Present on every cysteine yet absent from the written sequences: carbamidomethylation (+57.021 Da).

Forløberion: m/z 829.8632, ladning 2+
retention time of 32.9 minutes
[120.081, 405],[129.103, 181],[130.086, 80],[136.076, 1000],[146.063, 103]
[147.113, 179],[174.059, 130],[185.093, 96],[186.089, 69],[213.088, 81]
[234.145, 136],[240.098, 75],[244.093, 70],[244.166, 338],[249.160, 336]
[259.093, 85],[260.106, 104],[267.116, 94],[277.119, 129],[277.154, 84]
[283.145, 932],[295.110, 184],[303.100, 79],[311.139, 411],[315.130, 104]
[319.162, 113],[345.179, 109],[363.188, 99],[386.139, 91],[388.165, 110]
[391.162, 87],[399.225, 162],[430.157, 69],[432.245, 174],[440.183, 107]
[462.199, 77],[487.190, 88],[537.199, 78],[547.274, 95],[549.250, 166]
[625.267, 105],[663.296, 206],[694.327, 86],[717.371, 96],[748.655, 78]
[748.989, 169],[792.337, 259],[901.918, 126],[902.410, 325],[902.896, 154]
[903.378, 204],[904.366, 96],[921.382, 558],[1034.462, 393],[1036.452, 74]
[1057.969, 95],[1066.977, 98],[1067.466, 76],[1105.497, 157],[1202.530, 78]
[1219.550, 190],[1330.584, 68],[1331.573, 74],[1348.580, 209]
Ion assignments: imm(F) at 120.081 | y1-H2O at 129.103 | y1-NH3 at 130.086 | imm(Y) at 136.076 | y1 at 147.113 | int(NA) at 186.089 | y2 at 234.145 | int(EN) at 244.093 | int(EE) at 259.093 | int(FE) at 277.119 | a2 at 283.145 | b2 at 311.139 | int(ENA) at 315.130 | y3-H2O at 345.179 | y3 at 363.188 | int(FEN) at 391.162 | int(EENG) at 430.157 | b3 at 440.183 | int(FENA) at 462.199 | b4-NH3 at 537.199 | y5 at 549.250 | b5 at 625.267 | y6 at 663.296 | y7 at 792.337 | y8-H2O at 903.378 | y8 at 921.382 | y9 at 1034.462 | y10 at 1105.497 | y11-NH3 at 1202.530 | y11 at 1219.550 | y12-H2O at 1330.584 | y12-NH3 at 1331.573 | y12 at 1348.580
Match: YFENAIEENGEESK
Est. probability: 99%
PTMs: none; Theoretical neutral mass: 1657.7108 Da; Share of listed intensity explained: 64%; Bond coverage: 11 of 13; Neutral mass: 1657.712 Da

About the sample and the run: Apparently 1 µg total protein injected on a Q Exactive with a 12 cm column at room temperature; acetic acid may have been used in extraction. Proteins were cut into peptides with trypsin. Frag. method: HCD.